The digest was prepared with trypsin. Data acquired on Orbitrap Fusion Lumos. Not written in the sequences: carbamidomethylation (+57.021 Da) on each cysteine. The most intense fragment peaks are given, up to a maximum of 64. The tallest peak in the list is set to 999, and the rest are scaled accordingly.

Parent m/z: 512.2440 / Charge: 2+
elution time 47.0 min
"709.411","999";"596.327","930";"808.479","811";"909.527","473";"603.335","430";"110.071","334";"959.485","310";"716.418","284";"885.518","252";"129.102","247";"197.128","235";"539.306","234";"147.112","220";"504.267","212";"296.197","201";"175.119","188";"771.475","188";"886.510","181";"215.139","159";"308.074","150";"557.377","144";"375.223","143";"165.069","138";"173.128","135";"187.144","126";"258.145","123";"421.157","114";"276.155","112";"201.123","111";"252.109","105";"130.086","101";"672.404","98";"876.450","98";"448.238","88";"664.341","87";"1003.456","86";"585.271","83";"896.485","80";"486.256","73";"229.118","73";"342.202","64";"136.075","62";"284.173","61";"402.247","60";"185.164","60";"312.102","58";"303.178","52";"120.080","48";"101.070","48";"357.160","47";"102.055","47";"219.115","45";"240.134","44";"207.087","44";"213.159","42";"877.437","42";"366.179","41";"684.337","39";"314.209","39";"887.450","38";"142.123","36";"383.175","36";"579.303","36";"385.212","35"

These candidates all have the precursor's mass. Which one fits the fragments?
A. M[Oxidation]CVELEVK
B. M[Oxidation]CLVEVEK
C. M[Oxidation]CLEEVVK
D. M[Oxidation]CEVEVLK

Candidate B. Match counts for b and y ions: 5 for A, 9 for B, 6 for C and 4 for D.

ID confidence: 0.99
Peak identities:
  102.055 immonium E
  129.102 y1-H2O
  130.086 y1-NH3
  147.112 y1
  258.145 y2-H2O
  276.155 y2
  308.074 b2
  342.202 LVE internal
  357.160 b3-CH4SO
  375.223 y3
  421.157 b3
  486.256 y4-H2O
  504.267 y4
  585.271 b5-CH4SO
  603.335 y5
  684.337 b6-CH4SO
  716.418 y6
  876.450 y7
Looks chimeric with: ITVLGHVQR (2+, m/z 511.81): y1 175.119, b2 215.139, y2 303.178, b3 314.209, y3 402.247, y4 539.306, y5 596.327, y6 709.411, y7 808.479, y8 909.527